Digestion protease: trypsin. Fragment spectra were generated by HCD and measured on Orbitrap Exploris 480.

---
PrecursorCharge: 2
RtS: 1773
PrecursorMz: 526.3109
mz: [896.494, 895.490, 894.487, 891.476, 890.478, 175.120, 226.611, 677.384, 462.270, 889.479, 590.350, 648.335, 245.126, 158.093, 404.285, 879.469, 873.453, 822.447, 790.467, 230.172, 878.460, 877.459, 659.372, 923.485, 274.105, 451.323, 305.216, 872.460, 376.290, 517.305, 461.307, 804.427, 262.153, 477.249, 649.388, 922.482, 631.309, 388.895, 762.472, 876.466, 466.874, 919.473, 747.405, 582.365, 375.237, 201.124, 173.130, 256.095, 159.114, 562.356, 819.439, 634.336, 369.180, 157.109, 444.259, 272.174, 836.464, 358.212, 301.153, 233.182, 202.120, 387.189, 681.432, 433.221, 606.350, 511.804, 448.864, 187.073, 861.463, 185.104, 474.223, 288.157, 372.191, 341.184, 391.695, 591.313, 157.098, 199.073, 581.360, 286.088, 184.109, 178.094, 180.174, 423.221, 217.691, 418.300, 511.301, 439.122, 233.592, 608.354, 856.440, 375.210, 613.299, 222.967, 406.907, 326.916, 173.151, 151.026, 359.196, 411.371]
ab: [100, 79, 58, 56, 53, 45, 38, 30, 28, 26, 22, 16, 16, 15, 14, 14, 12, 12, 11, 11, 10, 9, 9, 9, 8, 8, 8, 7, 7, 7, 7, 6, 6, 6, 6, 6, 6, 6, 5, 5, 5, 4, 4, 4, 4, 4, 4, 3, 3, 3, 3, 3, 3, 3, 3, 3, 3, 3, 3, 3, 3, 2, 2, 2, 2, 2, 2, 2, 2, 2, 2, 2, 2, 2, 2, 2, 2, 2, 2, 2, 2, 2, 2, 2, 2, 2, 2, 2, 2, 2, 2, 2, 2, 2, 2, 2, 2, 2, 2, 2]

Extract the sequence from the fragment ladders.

Neutral mass 1050.607 Da (precursor m/z 526.3109, 2+).

The y series is read from the C-terminus and starts from water plus a proton (19.018):
y1 175.120: +156.102 = R
y2 262.153: +87.033 = S
y3 375.237: +113.084 = L/I
y4 462.270: +87.033 = S
y5 591.313: +129.043 = E
y6 648.335: +57.022 = G
Going from the last y ion to the whole peptide (MH+): 403.28 = V with the terminal +304.21

b ions in order from the N-terminus, measured from a proton (1.007):
b1 404.285: +403.278 = V with the terminal +304.21
b2 461.307: +57.022 = G
b3 590.350: +129.043 = E
b4 677.384: +87.034 = S
b5 790.467: +113.083 = L/I
Interval from the last b ion to the full peptide (MH+ less H2O): 243.14 = possibly R + S

With a calculated mass of 1050.599 Da, (tmtpro)-VGESLSR is the matched peptide. Caveat: nothing in these steps tells L from I.

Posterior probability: 0.99
Annotated peaks: 157.109 y1-H2O+, 158.093 y1-NH3+, 175.120 y1+, 245.126 y2-NH3+, 256.095 int GES-H2O, 262.153 y2+, 274.105 int GES, 288.157 int SLS, 305.216 cleaved tag, 358.212 y3-NH3+, 375.237 y3+, 376.290 a1+, 387.189 int GESL, 404.285 b1+, 444.259 y4-H2O+, 461.307 b2+, 462.270 y4+, 517.305 p-H2O++, 562.356 a3+, 590.350 b3+, 591.313 y5+, 631.309 y6-NH3+, 648.335 y6+, 649.388 a4+, 659.372 b4-H2O+, 677.384 b4+, 762.472 a5+, 790.467 b5+